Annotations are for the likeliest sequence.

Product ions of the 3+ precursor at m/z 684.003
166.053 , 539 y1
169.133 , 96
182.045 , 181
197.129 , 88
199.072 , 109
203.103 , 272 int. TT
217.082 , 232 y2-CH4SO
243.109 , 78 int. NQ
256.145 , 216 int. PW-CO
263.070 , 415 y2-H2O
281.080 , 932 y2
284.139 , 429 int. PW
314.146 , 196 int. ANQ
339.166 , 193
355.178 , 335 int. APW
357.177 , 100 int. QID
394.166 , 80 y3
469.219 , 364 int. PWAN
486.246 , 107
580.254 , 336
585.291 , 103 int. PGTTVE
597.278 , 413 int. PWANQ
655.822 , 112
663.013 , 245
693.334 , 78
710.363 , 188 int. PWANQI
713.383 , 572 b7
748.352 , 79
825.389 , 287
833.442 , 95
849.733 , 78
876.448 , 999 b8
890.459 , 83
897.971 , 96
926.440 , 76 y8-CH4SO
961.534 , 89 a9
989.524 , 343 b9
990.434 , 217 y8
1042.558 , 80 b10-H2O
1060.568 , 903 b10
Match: KPGTTVEYLAPWANQIDM[Oxidation]
Certainty: 0.90
Theoretical neutral mass: 2048.9877 Da; Backbone bonds with an ion: 7 of 17; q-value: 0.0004; Protein match: Ribulose-phosphate 3-epimerase (Rpe, Q8VEE0); Observed mass: 2048.987 Da

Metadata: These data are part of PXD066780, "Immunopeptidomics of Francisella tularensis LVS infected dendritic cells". Prep note: protease digestion skipped. Measured on Q Exactive.